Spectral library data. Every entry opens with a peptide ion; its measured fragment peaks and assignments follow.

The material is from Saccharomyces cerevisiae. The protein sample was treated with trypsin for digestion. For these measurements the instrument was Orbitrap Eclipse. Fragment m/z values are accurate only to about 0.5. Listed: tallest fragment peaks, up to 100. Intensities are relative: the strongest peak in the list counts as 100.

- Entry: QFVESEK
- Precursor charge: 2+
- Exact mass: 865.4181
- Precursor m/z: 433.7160
mz, Rel. Int., annotation
229.1, 2, 
231.1, 2, 
259.1, 2, 
276.1, 3, 
296.8, 2, 
330.1, 3, 
358.1, 9, b3-NH3
363.2, 10, y3
364.1, 2, y3 M+1
415.0, 9, 
415.7, 11, 
416.2, 14, 
416.8, 4, 
424.1, 12, 
424.7, 100, parent-H2O²⁺
425.2, 62, 
425.7, 7, 
487.2, 6, b4-NH3
489.2, 1, 
492.2, 10, y4
493.0, 2, y4 M+1
493.4, 1, 
499.2, 2, 
502.1, 1, 
586.8, 1, 
589.4, 3, 
591.2, 6, 
592.2, 2, 
625.4, 2, 
634.1, 1, 
639.2, 3, 
664.2, 1, 
738.2, 1, 
849.3, 1, 
$$$$
ID confidence: firm, 98%